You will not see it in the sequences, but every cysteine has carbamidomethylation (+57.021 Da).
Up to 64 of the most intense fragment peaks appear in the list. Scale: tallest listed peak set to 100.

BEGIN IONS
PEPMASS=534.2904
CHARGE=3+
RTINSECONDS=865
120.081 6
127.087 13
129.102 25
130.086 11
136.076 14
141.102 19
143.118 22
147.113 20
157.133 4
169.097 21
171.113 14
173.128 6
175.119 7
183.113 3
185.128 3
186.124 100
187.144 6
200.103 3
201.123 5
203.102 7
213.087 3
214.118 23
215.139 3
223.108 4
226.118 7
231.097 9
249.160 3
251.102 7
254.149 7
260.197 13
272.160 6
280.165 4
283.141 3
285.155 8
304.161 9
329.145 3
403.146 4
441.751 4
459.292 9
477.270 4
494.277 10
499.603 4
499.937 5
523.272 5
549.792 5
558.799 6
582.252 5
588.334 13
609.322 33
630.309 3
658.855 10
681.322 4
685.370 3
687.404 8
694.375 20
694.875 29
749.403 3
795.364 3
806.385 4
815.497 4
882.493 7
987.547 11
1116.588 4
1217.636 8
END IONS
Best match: NVAVTEGDKVEAQLK, 0.75 or NVAVTEGDKVEAQIK, 0.25
These differ only by I and L, which have the same mass.
Precursor neutral mass: 1599.849 Da
Fragment matches (top candidate): 129.102 is y1-H2O+; 130.086 is y1-NH3+; 143.118 is internal VA-CO; 147.113 is y1+; 171.113 is internal VA; 173.128 is internal VT-CO; 183.113 is internal VT-H2O; 186.124 is a2+; 200.103 is internal AQ; 201.123 is internal VT; 203.102 is internal TE-CO; 213.087 is internal TE-H2O; 214.118 is b2+; 231.097 is internal TE; 254.149 is internal AVT-H2O; 260.197 is y2+; 272.160 is internal AVT; 285.155 is b3+; 329.145 is internal EAQ; 403.146 is internal TEGD; 459.292 is y4+; 494.277 is y9++; 549.792 is y10-H2O++; 558.799 is y10++; 588.334 is y5+; 609.322 is y11++; 658.855 is y12++; 685.370 is y13-H2O++; 687.404 is y6+; 694.375 is y13++; 694.875 is y13++ iso1; 815.497 is y7+; 987.547 is y9+; 1116.588 is y10+; 1217.636 is y11+

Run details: Enzyme used for proteolysis: trypsin. Acquisition: HCD on Q Exactive.